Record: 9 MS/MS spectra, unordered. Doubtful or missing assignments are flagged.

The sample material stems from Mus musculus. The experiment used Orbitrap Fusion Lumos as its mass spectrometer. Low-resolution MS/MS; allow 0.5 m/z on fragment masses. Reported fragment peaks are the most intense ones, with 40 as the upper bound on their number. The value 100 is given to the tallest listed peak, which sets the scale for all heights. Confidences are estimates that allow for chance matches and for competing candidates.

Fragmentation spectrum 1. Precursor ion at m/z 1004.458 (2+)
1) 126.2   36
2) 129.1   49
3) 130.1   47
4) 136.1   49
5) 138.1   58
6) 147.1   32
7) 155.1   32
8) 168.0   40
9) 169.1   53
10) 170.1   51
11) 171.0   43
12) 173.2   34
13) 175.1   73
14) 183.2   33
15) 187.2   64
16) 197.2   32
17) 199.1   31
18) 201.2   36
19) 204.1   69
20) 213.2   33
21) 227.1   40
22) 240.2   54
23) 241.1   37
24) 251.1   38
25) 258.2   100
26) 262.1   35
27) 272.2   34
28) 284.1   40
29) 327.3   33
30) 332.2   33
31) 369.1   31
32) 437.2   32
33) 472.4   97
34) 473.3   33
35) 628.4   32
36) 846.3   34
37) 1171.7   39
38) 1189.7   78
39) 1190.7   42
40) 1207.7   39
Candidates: unassigned

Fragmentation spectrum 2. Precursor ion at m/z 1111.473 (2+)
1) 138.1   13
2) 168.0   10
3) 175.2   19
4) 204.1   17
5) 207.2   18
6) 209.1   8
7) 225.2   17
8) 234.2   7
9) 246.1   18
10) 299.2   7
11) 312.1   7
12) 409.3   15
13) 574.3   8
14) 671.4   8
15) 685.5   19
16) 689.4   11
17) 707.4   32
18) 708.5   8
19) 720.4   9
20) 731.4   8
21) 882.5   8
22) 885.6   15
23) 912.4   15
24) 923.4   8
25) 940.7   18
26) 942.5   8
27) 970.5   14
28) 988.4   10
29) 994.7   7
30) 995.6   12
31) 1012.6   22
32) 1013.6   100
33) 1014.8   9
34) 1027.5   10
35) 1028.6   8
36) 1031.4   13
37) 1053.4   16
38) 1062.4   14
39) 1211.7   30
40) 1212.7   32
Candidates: unidentified

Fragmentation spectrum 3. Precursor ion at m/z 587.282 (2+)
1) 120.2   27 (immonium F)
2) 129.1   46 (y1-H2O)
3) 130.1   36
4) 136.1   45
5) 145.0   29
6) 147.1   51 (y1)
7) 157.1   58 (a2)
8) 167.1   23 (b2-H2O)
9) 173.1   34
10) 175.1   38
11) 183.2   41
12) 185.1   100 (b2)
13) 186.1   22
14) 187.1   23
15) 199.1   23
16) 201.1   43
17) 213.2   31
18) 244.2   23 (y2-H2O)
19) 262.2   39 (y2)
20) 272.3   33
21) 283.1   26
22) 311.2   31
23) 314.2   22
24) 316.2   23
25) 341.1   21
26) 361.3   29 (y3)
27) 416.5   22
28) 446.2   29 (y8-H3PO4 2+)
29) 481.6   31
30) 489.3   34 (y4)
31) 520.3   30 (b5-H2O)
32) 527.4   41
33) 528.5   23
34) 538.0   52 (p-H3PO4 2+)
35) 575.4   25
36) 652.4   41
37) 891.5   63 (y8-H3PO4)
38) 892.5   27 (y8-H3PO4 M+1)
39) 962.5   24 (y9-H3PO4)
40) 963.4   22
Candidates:
* LAT[+79.9663]ATFQVDK [0.55]
* LATAT[+79.9663]FQVDK [0.45]
The doubt is over which residue is modified.

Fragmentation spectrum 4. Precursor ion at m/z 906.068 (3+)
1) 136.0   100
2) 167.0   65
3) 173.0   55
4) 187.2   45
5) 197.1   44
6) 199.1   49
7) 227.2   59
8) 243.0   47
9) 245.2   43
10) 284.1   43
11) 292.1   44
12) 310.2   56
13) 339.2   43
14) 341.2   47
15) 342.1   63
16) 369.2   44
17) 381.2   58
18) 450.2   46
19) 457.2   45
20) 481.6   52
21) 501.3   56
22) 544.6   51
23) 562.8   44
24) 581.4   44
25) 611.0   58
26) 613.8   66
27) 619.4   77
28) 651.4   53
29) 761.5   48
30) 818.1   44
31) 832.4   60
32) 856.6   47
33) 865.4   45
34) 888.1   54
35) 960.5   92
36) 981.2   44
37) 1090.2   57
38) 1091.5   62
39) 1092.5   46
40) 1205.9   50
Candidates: none found

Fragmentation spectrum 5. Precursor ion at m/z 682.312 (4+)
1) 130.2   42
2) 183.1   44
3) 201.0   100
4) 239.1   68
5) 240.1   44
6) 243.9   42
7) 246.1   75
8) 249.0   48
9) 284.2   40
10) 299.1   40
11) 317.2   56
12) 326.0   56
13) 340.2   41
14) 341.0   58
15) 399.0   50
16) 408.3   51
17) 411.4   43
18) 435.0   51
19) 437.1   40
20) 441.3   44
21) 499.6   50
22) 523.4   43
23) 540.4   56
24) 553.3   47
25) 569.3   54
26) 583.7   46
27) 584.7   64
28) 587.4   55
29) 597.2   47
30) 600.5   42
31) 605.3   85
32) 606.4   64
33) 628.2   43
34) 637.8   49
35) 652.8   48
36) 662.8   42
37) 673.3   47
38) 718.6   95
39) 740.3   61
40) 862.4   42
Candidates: unknown

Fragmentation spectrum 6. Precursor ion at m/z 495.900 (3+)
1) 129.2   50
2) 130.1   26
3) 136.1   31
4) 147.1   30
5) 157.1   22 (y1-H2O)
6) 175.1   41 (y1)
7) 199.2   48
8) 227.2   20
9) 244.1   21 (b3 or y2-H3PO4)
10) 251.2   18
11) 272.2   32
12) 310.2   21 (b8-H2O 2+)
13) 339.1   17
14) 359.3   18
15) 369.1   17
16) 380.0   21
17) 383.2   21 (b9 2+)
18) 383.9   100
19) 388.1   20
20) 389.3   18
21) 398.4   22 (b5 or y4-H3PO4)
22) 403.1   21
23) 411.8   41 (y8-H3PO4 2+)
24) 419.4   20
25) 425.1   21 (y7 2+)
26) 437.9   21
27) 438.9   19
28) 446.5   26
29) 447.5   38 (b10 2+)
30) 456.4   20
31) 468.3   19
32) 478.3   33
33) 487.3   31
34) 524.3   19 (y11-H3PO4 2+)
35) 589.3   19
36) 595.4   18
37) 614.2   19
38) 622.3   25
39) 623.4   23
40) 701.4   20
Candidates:
* GSVPGPAAQQPPGS[+79.9663]R [0.95]
Intensity explained: 25%
Cleavages seen: 4 of 14
Protein: Two pore calcium channel protein 1 (Tpcn1, Q9EQJ0)
Location: 796-810

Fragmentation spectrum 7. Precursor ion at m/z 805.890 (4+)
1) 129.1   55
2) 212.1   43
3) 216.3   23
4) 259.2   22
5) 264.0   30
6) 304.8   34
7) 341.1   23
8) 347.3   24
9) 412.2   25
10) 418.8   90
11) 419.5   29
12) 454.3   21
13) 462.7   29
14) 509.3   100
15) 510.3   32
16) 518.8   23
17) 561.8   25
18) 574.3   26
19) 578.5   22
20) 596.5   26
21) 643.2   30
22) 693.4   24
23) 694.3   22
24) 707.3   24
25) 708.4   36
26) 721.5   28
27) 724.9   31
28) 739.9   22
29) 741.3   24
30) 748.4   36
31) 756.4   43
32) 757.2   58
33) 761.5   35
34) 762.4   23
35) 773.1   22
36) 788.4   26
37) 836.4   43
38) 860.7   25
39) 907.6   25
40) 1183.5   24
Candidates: unidentified

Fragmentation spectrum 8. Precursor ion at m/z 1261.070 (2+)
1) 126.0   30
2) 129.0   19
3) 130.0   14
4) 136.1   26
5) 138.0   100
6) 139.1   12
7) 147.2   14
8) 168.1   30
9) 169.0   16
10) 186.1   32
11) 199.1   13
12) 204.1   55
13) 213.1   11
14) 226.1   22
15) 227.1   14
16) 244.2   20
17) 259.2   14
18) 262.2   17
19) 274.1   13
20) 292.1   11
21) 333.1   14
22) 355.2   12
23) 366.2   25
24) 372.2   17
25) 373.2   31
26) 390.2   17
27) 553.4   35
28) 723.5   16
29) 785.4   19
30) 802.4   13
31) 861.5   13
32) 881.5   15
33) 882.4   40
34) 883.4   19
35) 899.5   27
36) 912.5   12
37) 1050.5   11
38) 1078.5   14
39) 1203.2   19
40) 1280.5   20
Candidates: no peptide assigned

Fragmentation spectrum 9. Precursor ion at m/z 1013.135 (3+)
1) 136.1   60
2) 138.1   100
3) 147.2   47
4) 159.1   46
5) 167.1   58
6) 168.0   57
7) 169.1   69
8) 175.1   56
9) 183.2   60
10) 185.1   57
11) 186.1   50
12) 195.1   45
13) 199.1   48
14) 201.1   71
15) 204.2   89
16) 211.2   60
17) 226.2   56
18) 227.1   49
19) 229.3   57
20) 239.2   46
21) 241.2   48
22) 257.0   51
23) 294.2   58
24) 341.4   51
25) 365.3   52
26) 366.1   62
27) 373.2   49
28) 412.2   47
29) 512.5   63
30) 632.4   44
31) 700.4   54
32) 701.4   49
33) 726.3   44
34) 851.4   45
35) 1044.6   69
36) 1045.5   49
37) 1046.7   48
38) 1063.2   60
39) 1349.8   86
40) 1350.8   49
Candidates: unknown